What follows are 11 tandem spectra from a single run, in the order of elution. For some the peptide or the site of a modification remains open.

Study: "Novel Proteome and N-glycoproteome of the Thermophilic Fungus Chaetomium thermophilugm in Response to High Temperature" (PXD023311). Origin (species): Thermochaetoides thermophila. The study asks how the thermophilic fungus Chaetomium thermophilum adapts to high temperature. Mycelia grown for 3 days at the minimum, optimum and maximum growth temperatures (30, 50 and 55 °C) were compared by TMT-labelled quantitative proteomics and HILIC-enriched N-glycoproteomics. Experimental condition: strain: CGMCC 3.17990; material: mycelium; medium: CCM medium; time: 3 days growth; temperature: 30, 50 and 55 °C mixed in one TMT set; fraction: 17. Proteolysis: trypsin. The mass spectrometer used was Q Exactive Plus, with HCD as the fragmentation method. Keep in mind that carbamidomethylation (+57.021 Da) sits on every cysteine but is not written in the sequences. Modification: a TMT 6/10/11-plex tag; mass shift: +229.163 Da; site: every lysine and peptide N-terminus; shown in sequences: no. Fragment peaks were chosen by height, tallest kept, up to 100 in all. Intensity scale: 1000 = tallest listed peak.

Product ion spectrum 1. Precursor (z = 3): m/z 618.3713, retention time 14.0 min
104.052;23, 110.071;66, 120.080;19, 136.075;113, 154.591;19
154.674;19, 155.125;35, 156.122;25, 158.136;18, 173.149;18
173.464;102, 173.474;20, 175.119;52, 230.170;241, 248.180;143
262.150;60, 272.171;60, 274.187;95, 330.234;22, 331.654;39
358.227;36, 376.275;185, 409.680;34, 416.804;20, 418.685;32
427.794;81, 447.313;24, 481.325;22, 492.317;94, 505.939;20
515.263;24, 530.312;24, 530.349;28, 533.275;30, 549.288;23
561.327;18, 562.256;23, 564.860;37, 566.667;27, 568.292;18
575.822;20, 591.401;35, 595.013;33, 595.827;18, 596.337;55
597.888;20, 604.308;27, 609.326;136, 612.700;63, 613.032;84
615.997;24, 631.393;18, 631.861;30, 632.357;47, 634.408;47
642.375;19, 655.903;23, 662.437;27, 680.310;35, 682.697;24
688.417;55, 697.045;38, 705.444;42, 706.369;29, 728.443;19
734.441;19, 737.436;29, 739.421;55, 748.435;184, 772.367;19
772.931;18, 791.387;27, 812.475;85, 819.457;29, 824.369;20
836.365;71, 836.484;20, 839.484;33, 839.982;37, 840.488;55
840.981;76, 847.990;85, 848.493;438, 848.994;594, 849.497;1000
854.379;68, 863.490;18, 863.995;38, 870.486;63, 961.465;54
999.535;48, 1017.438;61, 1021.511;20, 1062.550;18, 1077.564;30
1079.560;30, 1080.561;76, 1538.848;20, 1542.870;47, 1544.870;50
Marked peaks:
y1 +K	376.275
y3++ +VK	416.804
y4++ +E[Cation:Na]	492.317
y7++ +VVE	655.903
b1 +Q	358.227
b4 +GQV	642.375
b6 +VE	870.486
b7 +E[Cation:Na]	1021.511
b9++ +VK	739.421
a1	330.234
precursor-NH3+++	612.700
intact tag	230.170
precursor-NH3+++ iso1	613.032
Leading candidate: QGQVVEEVKK with a sodium ion in place of a proton (+21.982 Da); the site is not settled [40%]

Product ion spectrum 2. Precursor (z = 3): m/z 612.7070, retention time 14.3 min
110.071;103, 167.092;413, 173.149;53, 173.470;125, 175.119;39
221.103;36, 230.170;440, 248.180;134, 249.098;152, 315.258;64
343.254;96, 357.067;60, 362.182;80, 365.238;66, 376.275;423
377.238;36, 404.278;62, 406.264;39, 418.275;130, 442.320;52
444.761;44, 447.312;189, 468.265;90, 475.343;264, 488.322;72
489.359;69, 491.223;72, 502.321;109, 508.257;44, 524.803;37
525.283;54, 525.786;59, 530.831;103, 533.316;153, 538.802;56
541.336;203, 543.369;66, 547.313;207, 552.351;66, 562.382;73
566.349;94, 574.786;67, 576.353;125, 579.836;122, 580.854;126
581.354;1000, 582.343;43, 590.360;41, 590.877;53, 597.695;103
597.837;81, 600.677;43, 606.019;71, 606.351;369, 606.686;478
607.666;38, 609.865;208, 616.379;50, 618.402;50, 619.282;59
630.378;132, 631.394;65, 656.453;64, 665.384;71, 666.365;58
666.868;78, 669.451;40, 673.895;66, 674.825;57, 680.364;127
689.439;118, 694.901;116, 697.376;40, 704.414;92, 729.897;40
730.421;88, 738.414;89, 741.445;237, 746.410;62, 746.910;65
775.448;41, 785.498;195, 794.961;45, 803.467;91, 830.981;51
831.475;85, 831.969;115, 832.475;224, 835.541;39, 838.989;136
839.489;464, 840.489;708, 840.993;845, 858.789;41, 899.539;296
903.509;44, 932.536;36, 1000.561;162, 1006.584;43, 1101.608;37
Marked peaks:
y1 +K	376.275
y2 +A	447.312
y3 +E	576.353
y4 +Q	704.414
y5 +A	775.448
y6 +G	832.475
y7 +A	903.509
y8 +P	1000.561
y9 +T	1101.608
b1 +F	377.238
b3 +KT	835.541
b3++	418.275
b5++ +PA	502.321
b6++ +G	530.831
b7++ +A	566.349
b8++ +Q	630.378
b9++ +E	694.901
b10++ +A	730.421
intact tag	230.170
Leading candidate: FKTPAGAQEAK selected as M+1 [99%]
Mods: only the fixed ones; Explained intensity: 20%; Bonds covered: 10 of 10; Protein match: Putative RNA binding protein (CTHT_0014730, G0S1T3); Residues: 177-187

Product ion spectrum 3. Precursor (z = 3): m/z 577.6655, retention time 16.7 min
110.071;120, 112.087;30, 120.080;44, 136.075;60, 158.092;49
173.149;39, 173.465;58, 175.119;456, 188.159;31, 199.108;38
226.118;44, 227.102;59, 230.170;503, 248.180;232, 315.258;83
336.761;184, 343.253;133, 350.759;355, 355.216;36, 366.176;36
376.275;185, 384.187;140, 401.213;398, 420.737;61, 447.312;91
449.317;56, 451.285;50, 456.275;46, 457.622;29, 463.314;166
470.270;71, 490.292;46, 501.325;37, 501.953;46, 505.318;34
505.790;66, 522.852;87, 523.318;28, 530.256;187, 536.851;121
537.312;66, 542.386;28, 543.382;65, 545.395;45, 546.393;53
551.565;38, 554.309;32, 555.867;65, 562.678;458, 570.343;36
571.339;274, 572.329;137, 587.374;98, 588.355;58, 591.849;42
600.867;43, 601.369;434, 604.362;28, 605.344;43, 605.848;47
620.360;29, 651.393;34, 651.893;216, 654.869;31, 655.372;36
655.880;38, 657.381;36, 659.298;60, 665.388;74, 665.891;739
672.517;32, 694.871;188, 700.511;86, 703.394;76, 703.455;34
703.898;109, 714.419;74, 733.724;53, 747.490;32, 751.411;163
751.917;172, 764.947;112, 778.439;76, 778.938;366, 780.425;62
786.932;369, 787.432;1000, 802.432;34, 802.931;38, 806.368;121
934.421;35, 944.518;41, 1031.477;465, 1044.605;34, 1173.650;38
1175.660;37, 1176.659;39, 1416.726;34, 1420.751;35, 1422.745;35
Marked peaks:
y1 +R	175.119
y3 +PE	401.213
y4 +E	530.256
y5 +E	659.298
y6 +F	806.368
y7 +Q	934.421
y8 +P	1031.477
y9++ +K	694.871
b1 +L	343.253
b2 +K	700.511
b2++	350.759
b4++ +PQ	463.314
b5++ +F	536.851
b6++ +E	601.369
b7++ +E	665.891
b8++ +P	714.419
b9++ +E	778.938
y1-NH3	158.092
y3-NH3	384.187
b7-NH3++	657.381
a1	315.258
a2	672.517
int EP-CO	199.108
int PQ	226.118
int EP	227.102
immonium R-NH3	112.087
immonium F	120.080
intact tag	230.170
Leading candidate: LKPQFEEPER [99%]
Mods: only the fixed ones; Explained intensity: 46%; Bonds covered: 9 of 9; Protein match: Uncharacterized protein (CTHT_0039320, G0S3Y5); Residues: 876-885

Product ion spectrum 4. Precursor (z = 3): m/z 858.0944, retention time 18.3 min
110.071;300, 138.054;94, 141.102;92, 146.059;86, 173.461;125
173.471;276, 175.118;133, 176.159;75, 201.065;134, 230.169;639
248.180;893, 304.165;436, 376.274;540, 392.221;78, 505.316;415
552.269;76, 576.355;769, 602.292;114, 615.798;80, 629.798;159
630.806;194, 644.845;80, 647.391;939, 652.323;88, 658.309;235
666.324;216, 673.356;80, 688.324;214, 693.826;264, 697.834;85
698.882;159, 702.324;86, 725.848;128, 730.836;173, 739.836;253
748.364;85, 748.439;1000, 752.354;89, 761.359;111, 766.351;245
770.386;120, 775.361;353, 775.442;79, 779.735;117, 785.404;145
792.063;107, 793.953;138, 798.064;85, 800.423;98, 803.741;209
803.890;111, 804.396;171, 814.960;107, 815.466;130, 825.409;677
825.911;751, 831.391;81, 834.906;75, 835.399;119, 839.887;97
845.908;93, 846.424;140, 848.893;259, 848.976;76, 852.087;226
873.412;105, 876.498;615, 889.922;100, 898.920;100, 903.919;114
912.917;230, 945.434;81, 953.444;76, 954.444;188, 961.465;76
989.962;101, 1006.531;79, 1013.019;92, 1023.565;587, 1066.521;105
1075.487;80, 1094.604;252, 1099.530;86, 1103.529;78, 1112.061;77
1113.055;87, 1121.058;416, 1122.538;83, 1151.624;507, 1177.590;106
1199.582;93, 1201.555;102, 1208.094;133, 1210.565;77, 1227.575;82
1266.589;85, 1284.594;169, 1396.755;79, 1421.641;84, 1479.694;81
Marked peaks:
y1 +K	376.274
y2 +E	505.316
y3 +A	576.355
y4 +A	647.391
y5 +T	748.439
y6 +Q	876.498
y7 +F	1023.565
y8 +A	1094.604
y9 +G	1151.624
y10++ +H	644.845
y11++ +G	673.356
b8	1227.575
b9 +G	1284.594
b10 +H	1421.641
b11++ +G	739.836
b12++ +A	775.361
b13++ +F	848.893
b14++ +Q	912.917
y7-NH3	1006.531
y15-NH3++	889.922
b5-H2O	846.424
b9-H2O	1266.589
b10-H2O++	702.324
b11-H2O++	730.836
b12-H2O++	766.351
b13-H2O++	839.887
b14-H2O++	903.919
b15-H2O++	954.444
b16-H2O++	989.962
a8	1199.582
precursor-H2O+++	852.087
immonium H	110.071
intact tag	230.169
Leading candidate: W[Dioxidation]IDTSSEFGHGAFQTAAEK [85%]
Mods: dioxidation on W1; Explained intensity: 49%; Bonds covered: 11 of 18; Protein match: Large ribosomal subunit protein uL3 (CTHT_0004490, G0RXW1); Residues: 359-377

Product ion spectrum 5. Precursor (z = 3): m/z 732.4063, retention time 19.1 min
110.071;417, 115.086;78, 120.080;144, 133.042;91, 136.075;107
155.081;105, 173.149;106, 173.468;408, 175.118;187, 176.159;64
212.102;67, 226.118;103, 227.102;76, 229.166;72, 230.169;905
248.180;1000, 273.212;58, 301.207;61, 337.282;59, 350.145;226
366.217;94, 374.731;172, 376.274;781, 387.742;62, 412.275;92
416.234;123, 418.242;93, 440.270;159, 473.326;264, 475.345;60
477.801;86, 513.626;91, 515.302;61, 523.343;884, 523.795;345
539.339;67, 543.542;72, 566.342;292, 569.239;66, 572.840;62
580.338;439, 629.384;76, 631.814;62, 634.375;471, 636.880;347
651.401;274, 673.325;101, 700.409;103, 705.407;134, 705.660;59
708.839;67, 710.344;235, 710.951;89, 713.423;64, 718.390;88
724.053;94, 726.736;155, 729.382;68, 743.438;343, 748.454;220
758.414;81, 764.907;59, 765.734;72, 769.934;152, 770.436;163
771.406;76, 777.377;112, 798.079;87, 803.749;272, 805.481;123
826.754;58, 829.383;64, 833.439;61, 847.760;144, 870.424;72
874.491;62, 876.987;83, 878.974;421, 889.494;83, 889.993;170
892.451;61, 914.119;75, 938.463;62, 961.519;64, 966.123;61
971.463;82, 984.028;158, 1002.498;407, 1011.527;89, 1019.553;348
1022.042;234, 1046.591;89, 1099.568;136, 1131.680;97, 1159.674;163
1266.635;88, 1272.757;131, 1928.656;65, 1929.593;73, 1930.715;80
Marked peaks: none made
Leading candidate: unknown

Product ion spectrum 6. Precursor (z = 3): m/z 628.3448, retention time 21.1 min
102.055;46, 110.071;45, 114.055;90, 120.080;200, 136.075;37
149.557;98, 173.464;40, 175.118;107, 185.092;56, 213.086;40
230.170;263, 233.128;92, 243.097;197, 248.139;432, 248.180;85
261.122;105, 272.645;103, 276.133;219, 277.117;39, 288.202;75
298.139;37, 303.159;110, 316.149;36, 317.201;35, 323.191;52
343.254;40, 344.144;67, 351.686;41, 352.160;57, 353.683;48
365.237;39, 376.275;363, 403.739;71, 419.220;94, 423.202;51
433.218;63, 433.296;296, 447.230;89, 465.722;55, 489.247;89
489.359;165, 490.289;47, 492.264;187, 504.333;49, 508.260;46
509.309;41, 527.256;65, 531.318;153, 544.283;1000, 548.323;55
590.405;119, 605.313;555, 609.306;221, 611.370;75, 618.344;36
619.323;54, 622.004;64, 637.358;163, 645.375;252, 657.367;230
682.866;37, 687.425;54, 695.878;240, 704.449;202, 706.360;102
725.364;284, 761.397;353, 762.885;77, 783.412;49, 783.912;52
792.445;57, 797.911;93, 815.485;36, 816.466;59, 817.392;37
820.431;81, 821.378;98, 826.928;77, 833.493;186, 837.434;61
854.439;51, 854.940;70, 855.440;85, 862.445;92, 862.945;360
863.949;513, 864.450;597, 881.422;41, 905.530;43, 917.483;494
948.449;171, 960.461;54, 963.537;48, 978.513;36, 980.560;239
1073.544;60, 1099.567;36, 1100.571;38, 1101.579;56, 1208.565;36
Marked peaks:
y1 +K	376.275
y2 +G	433.296
y3 +D	548.323
y4 +P	645.375
y4++	323.191
y5 +F	792.445
y6 +L	905.530
y7++ +R	531.318
y9++ +PD	637.358
y11++ +YE	783.412
b1 +S	317.201
b3 +YE	609.306
b4 +P	706.360
b6++ +DR	489.247
b8++ +LF	619.323
b10++ +PD	725.364
b6-NH3	960.461
b7-NH3	1073.544
precursor-H2O+++	622.004
immonium E	102.055
immonium F	120.080
immonium Y	136.075
intact tag	230.170
y11++ iso1	783.912
Leading candidate: SYEPDRLFPDGK selected as M+1 [99%]
Mods: only the fixed ones; Explained intensity: 23%; Bonds covered: 10 of 11; Protein match: Phosphoketolase-like protein (CTHT_0017250, G0S2H5); Residues: 351-362

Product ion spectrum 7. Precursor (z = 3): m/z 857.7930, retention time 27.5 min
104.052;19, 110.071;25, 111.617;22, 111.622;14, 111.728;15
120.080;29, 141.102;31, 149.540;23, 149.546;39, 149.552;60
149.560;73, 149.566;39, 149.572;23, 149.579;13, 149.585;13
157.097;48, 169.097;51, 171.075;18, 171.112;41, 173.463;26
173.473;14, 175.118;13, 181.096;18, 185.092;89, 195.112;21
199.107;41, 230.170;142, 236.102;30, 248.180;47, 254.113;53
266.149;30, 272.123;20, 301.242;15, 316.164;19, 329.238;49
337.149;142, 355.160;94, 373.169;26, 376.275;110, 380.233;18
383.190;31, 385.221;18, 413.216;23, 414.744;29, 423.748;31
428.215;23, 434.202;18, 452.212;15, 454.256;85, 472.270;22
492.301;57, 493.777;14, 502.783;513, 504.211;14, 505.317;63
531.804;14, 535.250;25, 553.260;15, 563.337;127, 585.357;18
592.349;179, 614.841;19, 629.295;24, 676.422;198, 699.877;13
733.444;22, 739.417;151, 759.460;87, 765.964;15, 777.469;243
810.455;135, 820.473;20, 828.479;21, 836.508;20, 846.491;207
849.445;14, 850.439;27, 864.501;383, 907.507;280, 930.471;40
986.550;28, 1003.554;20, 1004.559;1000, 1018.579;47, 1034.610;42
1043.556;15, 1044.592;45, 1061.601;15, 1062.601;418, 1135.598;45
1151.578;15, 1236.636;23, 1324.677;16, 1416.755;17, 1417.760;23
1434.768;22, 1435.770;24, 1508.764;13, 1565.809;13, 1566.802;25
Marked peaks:
y1 +K	376.275
y2 +E	505.317
y3 +S	592.349
y4 +F	739.417
y5 +A	810.455
y6 +P	907.507
y6++	454.256
y7 +P	1004.559
y7++	502.783
y8 +M	1135.598
y9 +T	1236.636
b1 +V	329.238
b2 +Y	492.301
b3 +A	563.337
b4 +L	676.422
b5 +T	777.469
b6 +S	864.501
b8 +PT	1062.601
b12	1434.768
b13 +M	1565.809
y7-H2O	986.550
y7-H2O++	493.777
b5-H2O	759.460
b6-H2O	846.491
b8-H2O	1044.592
b12-H2O	1416.755
a1	301.242
a6	836.508
a8	1034.610
int PA-CO	141.102
int SP-CO	157.097
int PA	169.097
int PT-CO	171.112
int PT-H2O	181.096
int SP	185.092
int PP	195.112
int PT	199.107
int PSS-H2O	254.113
int PPA	266.149
int PSS	272.123
int PAF	316.164
int TPSS	373.169
int SPTP	383.190
int PPAF	413.216
int PSSTM	504.211
int PPAFSE	629.295
immonium M	104.052
immonium F	120.080
intact tag	230.170
b12-H2O iso1	1417.760
b12 iso1	1435.770
b13 iso1	1566.802
Leading candidate: VYALTSPTPSSTMPPAFSEK selected as M+2 [99%]
Mods: only the fixed ones; Explained intensity: 80%; Bonds covered: 16 of 19; Protein match: Inosine/uridine-preferring nucleoside hydrolase domain-containing protein (CTHT_0060110, G0SEY2); Residues: 229-248

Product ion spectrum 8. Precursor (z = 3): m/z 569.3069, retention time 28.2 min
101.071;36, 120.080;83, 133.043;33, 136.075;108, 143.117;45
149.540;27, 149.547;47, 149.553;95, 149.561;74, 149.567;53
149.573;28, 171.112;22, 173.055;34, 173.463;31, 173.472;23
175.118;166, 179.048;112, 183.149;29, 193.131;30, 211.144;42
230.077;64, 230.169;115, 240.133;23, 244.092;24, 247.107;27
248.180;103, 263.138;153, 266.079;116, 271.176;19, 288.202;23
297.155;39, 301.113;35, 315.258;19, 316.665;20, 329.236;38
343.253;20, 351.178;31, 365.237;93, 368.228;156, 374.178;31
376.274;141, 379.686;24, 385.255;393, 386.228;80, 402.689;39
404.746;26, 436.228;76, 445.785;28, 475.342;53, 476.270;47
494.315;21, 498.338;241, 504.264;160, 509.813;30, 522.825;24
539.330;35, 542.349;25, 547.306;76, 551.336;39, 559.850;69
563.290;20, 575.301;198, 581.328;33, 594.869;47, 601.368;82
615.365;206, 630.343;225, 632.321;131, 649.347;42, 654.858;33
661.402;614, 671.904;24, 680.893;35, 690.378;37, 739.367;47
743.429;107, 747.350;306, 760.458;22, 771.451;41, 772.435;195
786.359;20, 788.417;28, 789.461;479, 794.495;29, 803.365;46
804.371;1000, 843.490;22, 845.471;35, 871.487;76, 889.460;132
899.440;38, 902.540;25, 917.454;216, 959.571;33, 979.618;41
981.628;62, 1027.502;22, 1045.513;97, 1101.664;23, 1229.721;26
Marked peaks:
y1 +R	175.118
y2 +L	288.202
y3 +P	385.255
y3++	193.131
y4 +L	498.338
y5 +Y	661.402
y6 +Q	789.461
y7 +L	902.540
y8 +G	959.571
b2 +Q[Ammonia-loss]Y	504.264
b3 +A	575.301
b4 +G	632.321
b5 +D	747.350
b6 +G	804.371
b7 +L	917.454
b8 +Q	1045.513
y2-NH3	271.176
y3-NH3	368.228
y6-NH3	772.435
b6-H2O	786.359
b7-H2O	899.440
b8-H2O	1027.502
a2	476.270
a3	547.306
a7	889.460
int GL-CO	143.117
int GL	171.112
int GD	173.055
int LP-CO	183.149
int LP	211.144
int GDG	230.077
int AGD	244.092
int AGDG	301.113
immonium Q	101.071
immonium Y	136.075
intact tag	230.169
Leading candidate: Q[Ammonia-loss]YAGDGLQYLPLR [75%]

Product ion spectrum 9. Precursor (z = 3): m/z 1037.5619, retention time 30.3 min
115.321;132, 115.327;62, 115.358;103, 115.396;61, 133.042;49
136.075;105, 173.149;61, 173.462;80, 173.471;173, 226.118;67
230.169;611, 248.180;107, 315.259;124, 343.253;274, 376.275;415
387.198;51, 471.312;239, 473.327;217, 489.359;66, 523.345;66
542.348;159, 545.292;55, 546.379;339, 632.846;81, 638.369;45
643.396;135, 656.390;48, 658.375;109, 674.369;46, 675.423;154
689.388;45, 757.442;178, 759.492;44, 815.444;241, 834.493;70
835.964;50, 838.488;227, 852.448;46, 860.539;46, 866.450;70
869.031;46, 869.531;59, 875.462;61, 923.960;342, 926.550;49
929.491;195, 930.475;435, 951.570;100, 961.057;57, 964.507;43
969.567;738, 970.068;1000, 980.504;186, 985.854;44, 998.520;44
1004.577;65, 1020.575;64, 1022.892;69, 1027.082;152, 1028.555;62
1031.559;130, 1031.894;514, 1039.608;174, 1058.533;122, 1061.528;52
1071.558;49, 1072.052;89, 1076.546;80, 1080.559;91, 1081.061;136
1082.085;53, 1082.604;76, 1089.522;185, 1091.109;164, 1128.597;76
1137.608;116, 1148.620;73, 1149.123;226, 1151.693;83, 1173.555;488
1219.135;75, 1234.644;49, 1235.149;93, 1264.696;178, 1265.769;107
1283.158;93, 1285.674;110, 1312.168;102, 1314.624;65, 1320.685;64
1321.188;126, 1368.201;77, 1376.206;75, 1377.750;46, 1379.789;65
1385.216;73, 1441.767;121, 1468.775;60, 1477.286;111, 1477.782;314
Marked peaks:
y1 +K	376.275
y2 +I	489.359
y3 +G	546.379
y4 +E	675.423
y5 +Y	838.488
y6 +L	951.570
y8 +IS	1151.693
y10 +DL	1379.789
y11++ +K	869.031
y13++ +SN	969.567
y14++ +N[Deamidated]	1027.082
y15++ +Q	1091.109
y16++ +D	1148.620
y18++ +GD	1234.644
y20++ +AT	1320.685
b1 +L	343.253
b2 +Q	471.312
b3 +A	542.348
b4 +T	643.396
b6 +GD	815.444
b7 +D	930.475
b8 +Q	1058.533
b9 +N[Deamidated]	1173.555
b12++ +SNK	866.450
b13++ +D	923.960
b14++ +L	980.504
b16++ +IS	1080.559
b19++ +LYE	1283.158
b21++ +GI	1368.201
y13-NH3++	961.057
y15-NH3++	1082.604
y20-NH3++	1312.168
y21-NH3++	1376.206
b16-H2O++	1071.558
b16-NH3++	1072.052
b17-NH3++	1128.597
a1	315.259
precursor-H2O+++	1031.559
precursor-NH3+++	1031.894
int N[Deamidated]SNK	674.369
immonium Y	136.075
intact tag	230.169
y11++ iso1	869.531
y13++ iso1	970.068
b16++ iso1	1081.061
y18++ iso1	1235.149
y20++ iso1	1321.188
Leading candidate: LQATGDDQN[Deamidated]SNKDLISLYEGIK [95%]
Mods: deamidation on N9; Explained intensity: 65%; Bonds covered: 18 of 21; Protein match: GrpE protein homolog (CTHT_0016060, G0S257); Residues: 169-190

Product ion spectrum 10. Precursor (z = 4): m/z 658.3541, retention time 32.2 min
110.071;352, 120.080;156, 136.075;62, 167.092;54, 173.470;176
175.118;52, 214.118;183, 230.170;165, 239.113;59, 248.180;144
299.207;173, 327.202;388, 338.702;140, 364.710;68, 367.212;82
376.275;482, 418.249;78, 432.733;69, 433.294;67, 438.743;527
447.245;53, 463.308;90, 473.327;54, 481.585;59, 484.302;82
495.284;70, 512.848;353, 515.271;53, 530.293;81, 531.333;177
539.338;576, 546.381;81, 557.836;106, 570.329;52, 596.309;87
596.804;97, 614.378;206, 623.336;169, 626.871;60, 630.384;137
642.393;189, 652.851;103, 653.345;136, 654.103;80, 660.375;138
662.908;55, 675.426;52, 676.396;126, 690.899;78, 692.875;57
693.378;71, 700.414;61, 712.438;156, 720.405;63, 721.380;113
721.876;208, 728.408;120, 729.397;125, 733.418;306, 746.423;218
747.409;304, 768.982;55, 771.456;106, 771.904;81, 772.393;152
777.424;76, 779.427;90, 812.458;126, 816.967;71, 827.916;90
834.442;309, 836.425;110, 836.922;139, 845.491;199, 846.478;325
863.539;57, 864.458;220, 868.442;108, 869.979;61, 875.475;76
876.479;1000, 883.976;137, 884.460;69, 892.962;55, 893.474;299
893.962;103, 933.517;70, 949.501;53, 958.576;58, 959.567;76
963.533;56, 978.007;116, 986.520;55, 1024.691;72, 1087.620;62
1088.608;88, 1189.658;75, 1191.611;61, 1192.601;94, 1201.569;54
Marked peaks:
y1 +K	376.275
y2 +Y	539.338
y3 +H	676.396
y3++	338.702
y4 +G	733.418
y4++	367.212
y5 +M	864.458
y5++	432.733
y6 +V	963.533
y8 +NN	1191.611
y8++	596.309
y9++ +I	652.851
y10++ +H	721.380
y11++ +T	771.904
y12++ +E	836.425
y13++ +I	892.962
b2 +ST	418.249
b3 +L	531.333
b4 +Q[Deamidated]	660.375
b5 +S	747.409
b6 +V	846.478
b7 +I	959.567
b8 +E	1088.608
b9 +T	1189.658
b11++ +HI	720.405
b12++ +N	777.424
b13++ +N	834.442
b14++ +V	883.976
b15++ +M	949.501
b16++ +G	978.007
y12-NH3++	827.916
y13-NH3++	884.460
b5-H2O	729.397
precursor-NH3++++	654.103
int NV	214.118
int TH	239.113
immonium H	110.071
immonium Y	136.075
intact tag	230.170
y12++ iso1	836.922
Leading candidate: STLQ[Deamidated]SVIETHINNVMGHYK [95%]
Mods: deamidation on Q4; Explained intensity: 43%; Bonds covered: 17 of 18; Protein match: Beta-xylanase (CTHT_0050050, G0SBF1); Residues: 121-139

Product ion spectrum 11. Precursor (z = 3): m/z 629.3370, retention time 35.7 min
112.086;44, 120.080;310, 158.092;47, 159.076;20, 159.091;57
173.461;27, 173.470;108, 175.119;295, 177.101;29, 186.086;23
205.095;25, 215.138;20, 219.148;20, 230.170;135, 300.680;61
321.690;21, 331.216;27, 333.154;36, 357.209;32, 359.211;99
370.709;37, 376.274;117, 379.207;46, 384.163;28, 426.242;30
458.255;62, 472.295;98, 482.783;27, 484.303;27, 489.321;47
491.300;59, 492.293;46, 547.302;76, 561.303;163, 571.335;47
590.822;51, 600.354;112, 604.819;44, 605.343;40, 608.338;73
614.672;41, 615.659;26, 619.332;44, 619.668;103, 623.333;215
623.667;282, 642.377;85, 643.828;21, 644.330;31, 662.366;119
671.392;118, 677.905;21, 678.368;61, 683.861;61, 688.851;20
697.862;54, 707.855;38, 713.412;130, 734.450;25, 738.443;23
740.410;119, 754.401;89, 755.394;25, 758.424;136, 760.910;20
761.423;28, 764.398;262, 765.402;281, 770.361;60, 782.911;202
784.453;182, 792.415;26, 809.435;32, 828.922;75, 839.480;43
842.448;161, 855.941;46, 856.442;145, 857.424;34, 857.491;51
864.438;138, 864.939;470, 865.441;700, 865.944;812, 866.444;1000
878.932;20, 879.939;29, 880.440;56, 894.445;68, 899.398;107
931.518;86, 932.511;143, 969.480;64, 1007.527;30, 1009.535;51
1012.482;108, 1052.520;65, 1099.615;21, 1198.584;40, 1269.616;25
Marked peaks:
y1 +R	175.119
y3 +GF	379.207
y4 +L	492.293
y5 +W	678.368
y6 +S	765.402
y11++	643.828
y12++ +Q	707.855
y13++ +I	764.398
b1 +E	359.211
b2 +I	472.295
b3 +Q	600.354
b4 +A	671.392
b5 +S	758.424
b6 +V	857.491
y1-NH3	158.092
y7-NH3	899.398
y8-NH3	1012.482
y10-NH3	1198.584
y11-NH3	1269.616
y13-H2O++	755.394
b5-H2O	740.410
b6-H2O	839.480
a1	331.216
precursor-H2O+++	623.333
immonium R-NH3	112.086
immonium F	120.080
immonium W	159.091
intact tag	230.170
precursor-H2O+++ iso1	623.667
y11++ iso1	644.330
Leading candidate: EIQASVLESWLGFR + a sodium ion in place of a proton (+21.982 Da) (site open) [90%]
Protein match: Eukaryotic translation initiation factor 3 subunit K (CTHT_0019100, G0S2Z7); Residues: 175-188